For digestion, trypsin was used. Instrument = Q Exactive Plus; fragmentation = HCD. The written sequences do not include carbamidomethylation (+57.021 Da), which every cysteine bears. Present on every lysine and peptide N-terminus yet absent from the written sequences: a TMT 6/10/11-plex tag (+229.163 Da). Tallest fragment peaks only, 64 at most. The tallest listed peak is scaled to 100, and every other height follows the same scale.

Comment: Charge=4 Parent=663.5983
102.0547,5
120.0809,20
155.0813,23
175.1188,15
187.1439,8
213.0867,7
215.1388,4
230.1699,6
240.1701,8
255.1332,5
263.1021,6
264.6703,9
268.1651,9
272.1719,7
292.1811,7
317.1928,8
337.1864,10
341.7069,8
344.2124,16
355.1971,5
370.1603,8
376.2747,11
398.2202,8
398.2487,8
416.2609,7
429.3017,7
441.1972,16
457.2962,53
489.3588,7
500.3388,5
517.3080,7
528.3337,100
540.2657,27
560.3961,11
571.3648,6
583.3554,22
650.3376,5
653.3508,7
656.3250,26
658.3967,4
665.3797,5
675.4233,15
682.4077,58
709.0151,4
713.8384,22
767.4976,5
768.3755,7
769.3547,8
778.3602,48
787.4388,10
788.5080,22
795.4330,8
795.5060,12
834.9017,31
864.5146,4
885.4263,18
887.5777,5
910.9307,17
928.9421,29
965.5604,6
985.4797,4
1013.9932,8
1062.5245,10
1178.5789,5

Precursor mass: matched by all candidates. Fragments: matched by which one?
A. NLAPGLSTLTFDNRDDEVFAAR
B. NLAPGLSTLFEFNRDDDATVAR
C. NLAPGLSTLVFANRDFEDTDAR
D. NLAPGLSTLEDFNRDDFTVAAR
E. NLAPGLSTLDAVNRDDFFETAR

Option: D; peptide: NLAPGLSTLEDFNRDDFTVAAR.

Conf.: near certain
Annotation:
102.0547 → imm. E
120.0809 → imm. F
155.0813 → PG internal
175.1188 → y1
187.1439 → TL-CO internal
215.1388 → TL internal
230.1699 → intact tag
263.1021 → DF internal
268.1651 → PGL internal
317.1928 → y3
344.2124 → b1
355.1971 → PGLS internal
398.2487 → y4-H2O
416.2609 → y4
429.3017 → a2
457.2962 → b2
500.3388 → a3
517.3080 → y5
528.3337 → b3
656.3250 → y11++
665.3797 → b5-NH3
682.4077 → b5
713.8384 → y12++
769.3547 → y13-H2O++
778.3602 → y13++
834.9017 → y14++
864.5146 → b7-H2O
885.4263 → y15++
928.9421 → y16++
965.5604 → b8-H2O
985.4797 → y17++
1013.9932 → y18++
1062.5245 → y19++